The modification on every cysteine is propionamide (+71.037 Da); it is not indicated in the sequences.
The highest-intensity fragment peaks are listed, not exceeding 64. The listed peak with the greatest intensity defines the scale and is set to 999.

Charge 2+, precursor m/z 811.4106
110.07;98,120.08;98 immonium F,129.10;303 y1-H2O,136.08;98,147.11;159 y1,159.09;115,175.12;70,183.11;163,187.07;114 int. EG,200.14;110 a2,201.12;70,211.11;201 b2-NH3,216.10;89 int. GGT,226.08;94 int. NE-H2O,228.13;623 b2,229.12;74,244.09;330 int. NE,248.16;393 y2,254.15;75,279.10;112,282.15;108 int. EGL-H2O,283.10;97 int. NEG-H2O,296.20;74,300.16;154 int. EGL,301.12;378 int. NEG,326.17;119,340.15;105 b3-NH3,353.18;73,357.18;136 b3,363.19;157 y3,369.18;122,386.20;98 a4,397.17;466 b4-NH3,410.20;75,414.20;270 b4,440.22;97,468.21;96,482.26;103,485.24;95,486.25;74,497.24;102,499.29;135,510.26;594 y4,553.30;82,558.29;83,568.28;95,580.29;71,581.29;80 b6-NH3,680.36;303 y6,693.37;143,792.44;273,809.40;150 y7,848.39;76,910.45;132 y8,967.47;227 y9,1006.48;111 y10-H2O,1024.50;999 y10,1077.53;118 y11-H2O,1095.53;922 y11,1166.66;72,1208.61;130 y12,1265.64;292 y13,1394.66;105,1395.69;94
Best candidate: LNEGLAGGTEGIFDTK
Conf.: 0.50
Other possibilities: INEGLAGGTEGIFDTK - 0.50
The I/L forms fit the peaks equally well.
Precursor neutral mass: 1620.807 Da

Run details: Protease used: trypsin. Note that the instrument was Q Exactive.